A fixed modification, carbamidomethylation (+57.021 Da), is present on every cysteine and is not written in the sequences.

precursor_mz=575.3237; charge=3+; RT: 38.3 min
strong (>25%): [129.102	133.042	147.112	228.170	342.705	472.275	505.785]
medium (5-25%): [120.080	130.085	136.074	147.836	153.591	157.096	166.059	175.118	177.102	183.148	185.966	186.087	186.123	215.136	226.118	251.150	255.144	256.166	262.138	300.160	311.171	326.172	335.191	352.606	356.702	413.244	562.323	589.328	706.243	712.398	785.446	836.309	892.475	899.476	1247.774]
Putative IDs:
1. IHRPAHLANLEPLDK | 99%
PTMs: none | Precursor mass error: -2.1 ppm | Bond coverage: 8 of 14 | Source protein: YciI-like protein (NITMOv2_0817, A0A0K2G9H3) | Taxon: Nitrospira moscoviensis | Order taken from the database: I1-H2, R3-H6, A8-N9, P12-L13
Peak annotations: y1 at 147.112, y2 at 262.138, y4 at 472.275, y8 at 899.476, b2 at 251.150, b6 at 712.398, b6^2 at 356.702, b7^2 at 413.244, b9^2 at 505.785, b10^2 at 562.323, y1-H2O at 129.102, y1-NH3 at 130.085, internal PLD at 326.172

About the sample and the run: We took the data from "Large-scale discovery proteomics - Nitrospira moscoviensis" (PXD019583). Sampled organism(s): Nitrospira moscoviensis. The sample: run type: fraction series; strain: M-1; genome: NZ_CP011801.1; material: cells; medium: NOB mineral salts medium with nitrite; setting: membrane bioreactor, steady state; extract: soluble protein fraction, high pH reversed-phase fractionated; fraction: high pH fraction 4. The protease here was trypsin. Data were collected on Q Exactive.